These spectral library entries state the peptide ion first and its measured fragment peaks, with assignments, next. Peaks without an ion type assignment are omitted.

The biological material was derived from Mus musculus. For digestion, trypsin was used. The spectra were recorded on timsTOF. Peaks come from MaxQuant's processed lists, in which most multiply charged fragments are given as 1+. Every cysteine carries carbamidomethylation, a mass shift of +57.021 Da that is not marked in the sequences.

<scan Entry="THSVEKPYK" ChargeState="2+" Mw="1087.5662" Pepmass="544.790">
<mz>84.045 84.082 101.108 102.055 110.072 129.103 130.087 136.076 147.113 211.120 239.115 407.234 471.736 494.266 763.432 850.474 942.466 1088.574</mz>
<intensity>5 40 4 2 19 65 19 3 30 3 17 6 1 2 2 11 9 100</intensity>
<label>"Imm-E-H2O" "Imm-K-NH3" "Imm-K" "Imm-E" "Imm-H" "y1-H2O" "y1-NH3" "Imm-Y" "y1" "a2" "b2" "y3" "b8^2" "y8^2" "y6" "y7" "b8" "precursor"</label>
</scan>
Certainty: probable, 90%
Alternative assignments: THSYKVPEK - outside chance, 10%